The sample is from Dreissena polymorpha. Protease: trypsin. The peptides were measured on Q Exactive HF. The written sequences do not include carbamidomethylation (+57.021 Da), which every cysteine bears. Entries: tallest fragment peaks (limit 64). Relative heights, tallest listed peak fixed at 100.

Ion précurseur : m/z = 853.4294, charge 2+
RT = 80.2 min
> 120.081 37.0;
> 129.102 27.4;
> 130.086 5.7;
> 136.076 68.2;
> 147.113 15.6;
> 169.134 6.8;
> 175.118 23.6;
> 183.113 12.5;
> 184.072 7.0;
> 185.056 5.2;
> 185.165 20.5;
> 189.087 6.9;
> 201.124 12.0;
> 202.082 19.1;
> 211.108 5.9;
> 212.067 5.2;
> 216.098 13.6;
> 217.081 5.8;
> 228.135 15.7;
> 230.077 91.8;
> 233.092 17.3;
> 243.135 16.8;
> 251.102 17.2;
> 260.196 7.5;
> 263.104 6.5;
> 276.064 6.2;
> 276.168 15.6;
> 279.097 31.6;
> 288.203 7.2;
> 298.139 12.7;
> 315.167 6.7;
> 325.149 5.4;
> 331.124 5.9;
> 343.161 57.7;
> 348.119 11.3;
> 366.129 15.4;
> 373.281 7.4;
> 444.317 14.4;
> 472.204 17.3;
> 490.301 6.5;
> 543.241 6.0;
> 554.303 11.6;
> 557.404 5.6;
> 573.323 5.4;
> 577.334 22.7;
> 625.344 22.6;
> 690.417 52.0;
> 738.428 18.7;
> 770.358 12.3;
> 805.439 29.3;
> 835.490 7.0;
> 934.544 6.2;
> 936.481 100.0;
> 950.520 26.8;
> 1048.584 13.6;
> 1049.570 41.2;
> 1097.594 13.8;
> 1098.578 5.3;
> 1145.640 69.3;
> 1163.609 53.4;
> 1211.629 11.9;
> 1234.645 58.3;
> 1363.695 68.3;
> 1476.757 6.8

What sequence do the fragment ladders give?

Neutral mass 1704.844 Da (precursor m/z 853.4294, 2+).

Beginning at water plus a proton (19.018), read the y ions from the C-terminus:
y1 175.118: +156.100 = R
y2 276.168: +101.050 = T
y4 490.301: +214.133 = a gap that fits L/I + T (order open)
y5 577.334: +87.033 = S
y6 690.417: +113.083 = L/I
y7 805.439: +115.022 = D
y8 936.481: +131.042 = M
y9 1049.570: +113.089 = L/I
y10 1163.609: +114.039 = N
y11 1234.645: +71.036 = A
y12 1363.695: +129.050 = E
Between the last y ion and the whole peptide (MH+): 342.16 = a gap (residues unknown)

b ladder, read from the N-terminal end, beginning with a proton (1.007):
b2 230.077: +229.070 = a gap that fits D + N (order open)
b3 343.161: +113.084 = L/I
b4 472.204: +129.043 = E
b5 543.241: +71.037 = A
b7 770.358: +227.117 = a gap that fits L/I + N, or Q + V (order open)

These steps get as far as [229.070]LEANLMDLS[214.133]TR, leaving the gaps open. Read L as L or I.

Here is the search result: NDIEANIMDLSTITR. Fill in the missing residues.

Gap 229.070 -> ND (229.070)
Gap 214.133 -> TI (214.132)
Calculated mass 1704.835 Da; observed 1704.844 Da.

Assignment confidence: 99%
Fragment assignments: y1 at 175.12, y2 at 276.17, y4 at 490.30, y5 at 577.33, y6 at 690.42, y7 at 805.44, y8 at 936.48, y9 at 1049.57, y10 at 1163.61, y11 at 1234.65, y12 at 1363.70, y13 at 1476.76, b2 at 230.08, b3 at 343.16, b4 at 472.20, b5 at 543.24, b7 at 770.36, b2-18 at 212.07, b3-18 at 325.15, a2 at 202.08, a3 at 315.17, internal LS-18 at 183.11, internal ST at 189.09, internal LS at 201.12, internal NI at 228.14, internal IE at 243.14